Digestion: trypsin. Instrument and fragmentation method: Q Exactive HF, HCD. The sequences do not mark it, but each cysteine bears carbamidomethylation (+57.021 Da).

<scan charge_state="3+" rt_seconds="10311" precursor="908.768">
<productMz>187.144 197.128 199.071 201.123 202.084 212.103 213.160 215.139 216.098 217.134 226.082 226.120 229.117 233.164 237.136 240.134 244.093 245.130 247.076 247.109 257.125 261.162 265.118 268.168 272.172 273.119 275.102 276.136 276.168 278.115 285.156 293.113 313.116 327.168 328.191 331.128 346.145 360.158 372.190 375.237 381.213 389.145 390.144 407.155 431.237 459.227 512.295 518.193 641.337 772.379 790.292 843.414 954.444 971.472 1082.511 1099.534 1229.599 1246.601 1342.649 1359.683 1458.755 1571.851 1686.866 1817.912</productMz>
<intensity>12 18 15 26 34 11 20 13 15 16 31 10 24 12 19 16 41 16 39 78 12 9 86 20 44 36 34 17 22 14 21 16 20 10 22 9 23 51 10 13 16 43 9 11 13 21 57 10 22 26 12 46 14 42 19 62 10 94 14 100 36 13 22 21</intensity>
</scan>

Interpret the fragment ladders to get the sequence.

Given a precursor m/z of 908.768 and a charge of 3+, the neutral mass equals 2723.282 Da.

From the C-terminus, the y series, with water plus one proton (19.018) as its origin:
y2 276.168: +257.150 = maybe E + K, or R + T; order not shown
y3 375.237: +99.069 = V
y4 512.295: +137.058 = H
y5 641.337: +129.042 = E
y6 772.379: +131.042 = M
y7 843.414: +71.035 = A
y8 971.472: +128.058 = Q
y9 1099.534: +128.062 = Q
y10 1246.601: +147.067 = F
y11 1359.683: +113.082 = L/I
y12 1458.755: +99.072 = V
y13 1571.851: +113.096 = L/I
y14 1686.866: +115.015 = D
y15 1817.912: +131.046 = M
From the last y ion to the intact peptide (MH+): 906.38 = an unassigned stretch

b series from the N-terminal end, starting value H+ (1.007):
b2 293.113: +292.106 = maybe E + Y; order not shown
b3 407.155: +114.042 = N

Between the cleavages of b 407.155 and y 1817.912, by the precursor mass: 500.23 = an unassigned stretch

Putting the steps together: {292.106}N{500.23}MDLVLFQQAMEHV{257.150}. This is not a full sequence. Each L may be isoleucine.

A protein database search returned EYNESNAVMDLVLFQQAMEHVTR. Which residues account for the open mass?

EY weighs 292.106, for the gap of 292.106.
ESNAV weighs 500.223, for the gap of 500.23.
TR weighs 257.149, for the gap of 257.150.
Peptide mass: 2723.268 Da (calculated).

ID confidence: 0.99
Fragment matches: int(VT) (201.123), int(SN) (202.084), int(LV) (213.160), int(NE-CO) (216.098), int(NE-H2O) (226.082), int(DL) (229.117), int(LF-CO) (233.164), int(HV) (237.136), int(NE) (244.093), int(MD) (247.076), int(QQ) (257.125), int(LF) (261.162), a2 (265.118), int(SNA) (273.119), b2-H2O (275.102), int(FQ) (276.136), y2 (276.168), int(YN) (278.115), int(NAV) (285.156), b2 (293.113), int(NES-H2O) (313.116), int(NES) (331.128), int(VMD) (346.145), int(MDL) (360.158), int(SNAV) (372.190), y3 (375.237), b3-H2O (389.145), b3 (407.155), int(VMDL) (459.227), y4 (512.295), b4-H2O (518.193), y5 (641.337), y6 (772.379), b7-H2O (790.292), y7 (843.414), y8-NH3 (954.444), y8 (971.472), y9-NH3 (1082.511), y9 (1099.534), y10 (1246.601), y11-NH3 (1342.649), y11 (1359.683), y12 (1458.755), y13 (1571.851), y14 (1686.866), y15 (1817.912)